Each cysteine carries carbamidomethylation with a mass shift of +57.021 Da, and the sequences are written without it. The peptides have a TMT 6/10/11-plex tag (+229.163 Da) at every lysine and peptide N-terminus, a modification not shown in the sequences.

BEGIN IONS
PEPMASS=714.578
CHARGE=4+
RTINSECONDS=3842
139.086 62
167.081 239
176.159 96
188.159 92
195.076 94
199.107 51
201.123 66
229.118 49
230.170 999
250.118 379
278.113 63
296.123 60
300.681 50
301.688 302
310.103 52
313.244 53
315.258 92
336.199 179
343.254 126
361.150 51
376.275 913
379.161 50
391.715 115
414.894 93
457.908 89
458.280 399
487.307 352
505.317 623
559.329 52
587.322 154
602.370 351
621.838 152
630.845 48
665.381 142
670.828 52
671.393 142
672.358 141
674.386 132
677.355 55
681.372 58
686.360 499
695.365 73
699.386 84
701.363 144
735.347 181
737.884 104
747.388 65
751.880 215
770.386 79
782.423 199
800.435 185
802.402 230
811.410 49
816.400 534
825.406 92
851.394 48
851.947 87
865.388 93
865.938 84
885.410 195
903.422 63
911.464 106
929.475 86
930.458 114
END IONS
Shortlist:
1) IDENS[+79.9663]DKEMEVEES[+79.9663]PEK, near certain
PTMs: phosphorylation on S5 and phosphorylation on S14; Bond coverage: 10 of 16; Species: Homo sapiens; Residues the ladder does not order: S5-K7, M9-E10, V11-S14
Fragment assignments: 201.123 = internal EV-CO; 229.118 = internal EV; 230.170 = cleaved tag; 301.688 = y3²⁺; 315.258 = a1; 336.199 = y4-H3PO4²⁺; 343.254 = b1; 376.275 = y1; 458.280 = b2; 487.307 = y2-H2O; 505.317 = y2; 559.329 = a3; 587.322 = b3; 602.370 = y3; 621.838 = b7-H3PO4²⁺; 670.828 = b7²⁺; 671.393 = y4-H3PO4; 686.360 = b8-H3PO4²⁺; 701.363 = b4; 735.347 = b8²⁺; 747.388 = internal KEME; 751.880 = b9-H3PO4²⁺; 770.386 = b5-H3PO4; 800.435 = y5-H3PO4; 816.400 = b10-H3PO4²⁺; 865.388 = b10²⁺; 865.938 = b11-H3PO4²⁺; 885.410 = b6-H3PO4; 929.475 = y6-H3PO4; 930.458 = b12-H3PO4²⁺

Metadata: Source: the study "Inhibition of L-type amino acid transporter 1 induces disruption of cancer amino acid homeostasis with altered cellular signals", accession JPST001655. Biological source: Homo sapiens. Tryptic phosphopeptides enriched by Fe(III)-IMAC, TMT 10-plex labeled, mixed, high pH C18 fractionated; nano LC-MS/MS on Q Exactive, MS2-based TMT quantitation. Conditions of this sample: material: biliary tract cancer cells; strain: KKU-055; time: 30 min; extract: Fe(III)-IMAC phosphopeptide enrichment. Proteolysis was carried out with trypsin. The measurements were made on Q Exactive.